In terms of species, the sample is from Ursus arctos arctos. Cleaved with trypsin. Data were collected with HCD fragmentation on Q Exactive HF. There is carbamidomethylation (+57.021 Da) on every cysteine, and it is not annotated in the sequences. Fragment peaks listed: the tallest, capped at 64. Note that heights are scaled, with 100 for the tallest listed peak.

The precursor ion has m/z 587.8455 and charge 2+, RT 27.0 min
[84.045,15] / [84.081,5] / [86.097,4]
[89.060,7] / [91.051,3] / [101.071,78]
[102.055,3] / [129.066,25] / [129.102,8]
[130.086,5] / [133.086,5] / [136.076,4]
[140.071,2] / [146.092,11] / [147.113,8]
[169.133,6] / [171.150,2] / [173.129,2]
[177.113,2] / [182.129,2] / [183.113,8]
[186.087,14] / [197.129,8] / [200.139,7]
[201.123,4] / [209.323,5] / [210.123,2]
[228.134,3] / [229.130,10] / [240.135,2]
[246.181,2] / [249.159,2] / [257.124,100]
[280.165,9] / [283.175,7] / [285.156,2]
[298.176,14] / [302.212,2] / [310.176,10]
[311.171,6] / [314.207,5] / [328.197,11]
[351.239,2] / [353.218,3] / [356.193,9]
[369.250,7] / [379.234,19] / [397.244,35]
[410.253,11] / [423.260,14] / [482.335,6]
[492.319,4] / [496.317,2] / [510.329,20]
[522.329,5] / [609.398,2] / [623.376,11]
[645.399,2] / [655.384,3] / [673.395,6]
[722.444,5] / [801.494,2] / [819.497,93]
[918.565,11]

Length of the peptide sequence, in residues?
11 residues in total.

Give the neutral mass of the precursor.
Neutral mass: 1173.676 Da; formula: (m/z − 1.00728) × 2.

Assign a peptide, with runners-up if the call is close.
AGQVPVTVIYK
Probability: 99%

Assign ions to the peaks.
y1 147.113, y2 310.176, y3 423.260, y4 522.329, y5 623.376, y6 722.444, y7 819.497, y7 2+ 410.253, y8 918.565, b2 129.066, b3 257.124, b4 356.193, y1-H2O 129.102, y1-NH3 130.086, y7-H2O 801.494, a2 101.071, a3 229.130, a4 328.197, internal VP-CO 169.133, internal VT-CO 173.129, internal VT-H2O 183.113, internal GQ 186.087, internal VP 197.129, internal QV-CO 200.139, internal VT 201.123, internal QV 228.134, internal PVT-H2O 280.165, internal GQV 285.156, internal PVT 298.176, internal TVI 314.207, internal VPVT 397.244, internal PVTVI 510.329, internal PVTVIY 673.395, immonium Q-NH3 84.045, immonium K-NH3 84.081, immonium L/I 86.097, immonium Y 136.076

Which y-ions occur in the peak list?
y1, y2, y3, y4, y5, y6, y7 and y8.

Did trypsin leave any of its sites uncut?
No, none.